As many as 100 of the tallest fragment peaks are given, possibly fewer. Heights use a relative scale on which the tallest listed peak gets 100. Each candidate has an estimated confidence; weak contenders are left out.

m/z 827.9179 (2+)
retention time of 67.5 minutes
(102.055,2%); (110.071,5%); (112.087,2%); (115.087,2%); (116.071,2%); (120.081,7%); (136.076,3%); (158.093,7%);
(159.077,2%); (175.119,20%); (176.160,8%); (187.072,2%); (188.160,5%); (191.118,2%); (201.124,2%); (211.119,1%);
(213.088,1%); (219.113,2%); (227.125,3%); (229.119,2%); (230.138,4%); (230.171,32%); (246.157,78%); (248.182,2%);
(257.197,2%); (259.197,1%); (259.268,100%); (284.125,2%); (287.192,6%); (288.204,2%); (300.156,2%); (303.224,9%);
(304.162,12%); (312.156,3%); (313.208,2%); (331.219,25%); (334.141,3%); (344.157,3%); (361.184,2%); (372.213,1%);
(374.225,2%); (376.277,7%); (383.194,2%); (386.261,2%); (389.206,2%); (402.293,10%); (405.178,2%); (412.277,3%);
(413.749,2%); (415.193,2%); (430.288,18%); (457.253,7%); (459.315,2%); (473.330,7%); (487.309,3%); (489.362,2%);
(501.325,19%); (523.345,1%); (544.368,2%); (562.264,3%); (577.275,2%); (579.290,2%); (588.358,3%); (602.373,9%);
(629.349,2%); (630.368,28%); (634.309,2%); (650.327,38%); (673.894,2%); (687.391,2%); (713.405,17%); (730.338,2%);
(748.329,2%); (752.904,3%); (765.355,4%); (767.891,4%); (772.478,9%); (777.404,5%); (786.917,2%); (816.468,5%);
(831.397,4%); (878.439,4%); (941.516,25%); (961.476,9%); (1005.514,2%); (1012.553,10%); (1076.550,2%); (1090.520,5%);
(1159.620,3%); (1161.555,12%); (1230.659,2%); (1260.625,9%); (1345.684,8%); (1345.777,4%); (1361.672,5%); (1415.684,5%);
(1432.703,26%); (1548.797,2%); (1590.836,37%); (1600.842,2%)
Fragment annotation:
175.119 → y1
246.157 → y2
361.184 → y3
579.290 → y5
650.327 → y6
765.355 → y7
878.439 → y8
331.219 → b1
430.288 → b2
501.325 → b3
630.368 → b4
777.404 → b5
1005.514 → b7
1076.550 → b8
158.093 → y1-NH3
344.157 → y3-NH3
415.193 → y4-NH3
562.264 → y5-NH3
748.329 → y7-NH3
961.476 → y9-CH4SO
1090.520 → y10-CH4SO
1161.555 → y11-CH4SO
1260.625 → y12-CH4SO
412.277 → b2-H2O
713.405 → b5-CH4SO
941.516 → b7-CH4SO
1012.553 → b8-CH4SO
1159.620 → b9-CH4SO
1230.659 → b10-CH4SO
1345.684 → b11-CH4SO
303.224 → a1
402.293 → a2
473.330 → a3
602.373 → a4
300.156 → VAE internal
334.141 → DAF internal
405.178 → DAFA internal
102.055 → immonium E
112.087 → immonium R-NH3
120.081 → immonium F
230.171 → cleaved tag
Putative IDs:
1. (+229.16)-TVAEM(+15.99)IDAFADAR [99%]
Modifications: a TMT 6/10/11-plex tag on the N-terminus and oxidation on M5; Elemental formula: C68[13C]4H116N17[15N]O24S; Backbone bonds with an ion: 11 of 12; Protein match: 1,4-dihydroxy-2-naphthoyl-CoA synthase (menB, P23966); Residues: 39-51; Precursor neutral mass: 1653.821 Da; Stretches of unproven order: F9-A10
Likely interfering peptide: (+229.16)-GSITLDGK(+229.16)DVLEM(+15.99)EVDER, charge 3, m/z 827.44; its peaks: y2 304.162, b2 374.225, b3 487.309, b4 588.358, b6 816.468, b9 1345.777

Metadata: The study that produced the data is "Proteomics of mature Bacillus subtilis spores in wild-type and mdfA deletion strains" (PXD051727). The sample material stems from Bacillus subtilis PY79. Experimental condition: strain: PY79; material: mature spores; extract: high pH reversed-phase peptide fraction; fraction: 1. The enzyme used for digestion was trypsin. Instrument = Orbitrap Fusion.